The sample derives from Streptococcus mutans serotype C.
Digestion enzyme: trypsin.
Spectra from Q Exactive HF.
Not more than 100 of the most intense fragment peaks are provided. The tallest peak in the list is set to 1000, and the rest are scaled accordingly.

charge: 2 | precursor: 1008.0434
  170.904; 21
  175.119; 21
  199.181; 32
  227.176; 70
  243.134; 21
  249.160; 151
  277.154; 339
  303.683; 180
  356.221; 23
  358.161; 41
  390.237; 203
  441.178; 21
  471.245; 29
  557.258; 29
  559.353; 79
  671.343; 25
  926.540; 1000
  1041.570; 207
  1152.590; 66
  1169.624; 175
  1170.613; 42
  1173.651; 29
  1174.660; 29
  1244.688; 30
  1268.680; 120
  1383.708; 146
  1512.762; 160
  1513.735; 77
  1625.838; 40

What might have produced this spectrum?
YLLLEDVQDPGNVGTIIR
How sure: almost certain

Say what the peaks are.
y(9) (926.540) | b(2) (277.154) | y(10) (1041.570) | b(3) (390.237) | y(11) (1169.624) | y(14) (1512.762) | a(2) (249.160) | y(13) (1383.708) | y(12) (1268.680) | y(5) (559.353) | b(14) (1513.735) | internal-LL (227.176) | y(11)-NH3 (1152.590) | internal-LED (358.161) | y(15) (1625.838) | internal-LL-CO (199.181) | internal-LLED (471.245) | internal-LE (243.134) | y(1) (175.119)

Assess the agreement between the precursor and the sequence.
theoretical_mz=1008.0440; error=-0.6 ppm.

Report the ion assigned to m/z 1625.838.
For m/z 1625.838, the assignment is y(15): the last 15 residues (LEDVQDPGNVGTIIR), charge 1+.